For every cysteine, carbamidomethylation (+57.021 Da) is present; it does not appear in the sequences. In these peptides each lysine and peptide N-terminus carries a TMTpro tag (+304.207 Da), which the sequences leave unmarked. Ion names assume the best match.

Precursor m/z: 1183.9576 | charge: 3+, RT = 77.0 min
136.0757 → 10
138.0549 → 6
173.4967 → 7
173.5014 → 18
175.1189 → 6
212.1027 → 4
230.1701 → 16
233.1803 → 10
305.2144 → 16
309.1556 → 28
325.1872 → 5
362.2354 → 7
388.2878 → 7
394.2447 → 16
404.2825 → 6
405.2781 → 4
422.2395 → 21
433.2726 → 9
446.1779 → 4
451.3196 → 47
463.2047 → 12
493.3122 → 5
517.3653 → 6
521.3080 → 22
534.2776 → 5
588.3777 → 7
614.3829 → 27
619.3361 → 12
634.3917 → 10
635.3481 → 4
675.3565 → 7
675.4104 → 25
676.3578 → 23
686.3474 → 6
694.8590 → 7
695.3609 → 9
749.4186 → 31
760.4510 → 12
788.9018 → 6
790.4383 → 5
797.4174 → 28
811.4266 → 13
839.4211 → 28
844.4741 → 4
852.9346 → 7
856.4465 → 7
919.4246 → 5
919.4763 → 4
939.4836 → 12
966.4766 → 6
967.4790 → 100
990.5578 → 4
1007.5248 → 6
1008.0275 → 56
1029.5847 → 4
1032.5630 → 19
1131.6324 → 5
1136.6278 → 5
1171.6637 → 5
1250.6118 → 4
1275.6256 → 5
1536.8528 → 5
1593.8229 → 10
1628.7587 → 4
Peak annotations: {"y1 +K": 451.3196, "y2 +H": 588.3777, "y3 +S": 675.4104, "y4 +D": 790.4383, "y5 +E": 919.4763, "y6 +I": 1032.5630, "y7 +V": 1131.6324, "y12": 1593.8229, "y12(2+)": 797.4174, "b1 +G": 362.2354, "b2 +A": 433.2726, "b4 +GE": 619.3361, "b5 +G": 676.3578, "b6 +Y": 839.4211, "b7 +Q": 967.4790, "b10 +PPN": 1275.6256, "y12-NH3(2+)": 788.9018, "y13-NH3(2+)": 852.9346, "a2": 405.2781, "a6": 811.4266, "a7": 939.4836, "internal PN": 212.1027, "internal PPN": 309.1556, "internal PNI": 325.1872, "internal PPNI": 422.2395, "internal PGGNH": 463.2047, "internal PPNIV": 521.3080, "internal PPNIVL": 634.3917, "imm(Y)": 136.0757, "tag ion": 305.2144}
Plausible peptides:
- GAGEGYQPPNIVLDIQPGGNHVIEDSHK, probability 0.99
PTMs: only the fixed ones
Chemical formula: C144[13C]14H247N39[15N]4O49
Calculated monoisotopic mass: 3548.8509 Da
Precursor error: +0.0 ppm
Share of listed intensity explained: 60%
Source protein: Prolyl endopeptidase-like (Prepl, Q5HZA6)
Location: 669-696
Measured neutral mass: 3548.851 Da

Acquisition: The sample was taken from Rattus norvegicus. Conditions of this sample: material: whole brain. enzyme=trypsin. Recorded with HCD fragmentation (instrument: Orbitrap Fusion).